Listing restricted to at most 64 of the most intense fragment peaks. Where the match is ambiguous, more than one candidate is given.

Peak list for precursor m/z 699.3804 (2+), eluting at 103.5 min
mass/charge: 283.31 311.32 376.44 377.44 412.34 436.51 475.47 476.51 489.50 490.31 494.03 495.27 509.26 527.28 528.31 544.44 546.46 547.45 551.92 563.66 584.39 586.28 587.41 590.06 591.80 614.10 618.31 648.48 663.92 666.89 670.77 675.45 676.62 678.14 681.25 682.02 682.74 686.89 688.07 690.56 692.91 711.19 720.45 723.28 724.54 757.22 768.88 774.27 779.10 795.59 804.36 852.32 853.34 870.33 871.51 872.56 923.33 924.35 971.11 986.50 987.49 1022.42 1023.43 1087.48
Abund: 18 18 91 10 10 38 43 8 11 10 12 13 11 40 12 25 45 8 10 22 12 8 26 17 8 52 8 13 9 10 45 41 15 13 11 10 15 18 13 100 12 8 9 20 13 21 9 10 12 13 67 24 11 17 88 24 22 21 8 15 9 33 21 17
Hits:
1. FYTDPVEAVK(tmt), 99%
Modifications: a TMT 6/10/11-plex tag on K10; Calculated monoisotopic mass: 1396.7441 Da; Mass error: +1.5 ppm; Bond coverage: 7 of 9; Protein match: Succinyl-CoA:3-ketoacid coenzyme A transferase 1, mitochondrial (Oxct1, Q9D0K2); Taxon: Mus musculus; Precursor neutral mass: 1396.746 Da; Residues whose order the peaks leave open: F1-Y2, P5-V6
Matched peaks:
- a2+, 283.31
- b2+, 311.32
- y1+, 376.44
- y1+ 13C, 377.44
- b3+, 412.34
- y6++, 436.51
- y2+, 475.47
- y2+ 13C, 476.51
- y7++, 494.03
- b4-H2O+, 509.26
- b4+, 527.28
- b4+ 13C, 528.31
- y8++, 544.44
- y3+, 546.46
- y3+ 13C, 547.45
- y4+, 675.45
- y4+ 13C, 676.62
- precursor-H2O++, 690.56
- b6+, 723.28
- b7+, 852.32
- b7+ 13C, 853.34
- y6+, 871.51
- y6+ 13C, 872.56
- b8+, 923.33
- y7+, 986.50
- y7+ 13C, 987.49
- b9+, 1022.42
- b9+ 13C, 1023.43
- y8+, 1087.48

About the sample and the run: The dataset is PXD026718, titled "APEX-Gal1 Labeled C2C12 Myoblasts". This one is from Mus musculus. The study looks for cell-surface interaction partners of the glycan binding protein galectin-1 in mouse myoblasts, since these interactions influence myogenic differentiation. A proximity labeling (APEX) galectin-1 construct biotinylated nearby proteins, which were enriched on streptavidin and quantified by TMT-multiplexed LC-MS/MS. Sample details: strain: C2C12; material: myoblast cells; treatment: APEX-galectin-1 proximity labeling; extract: streptavidin enrichment of biotinylated proteins. The protein sample was treated with trypsin for digestion. Fragmentation was carried out by CID, with Orbitrap Fusion as the instrument. MS2 resolution: low (0.5 m/z tolerance).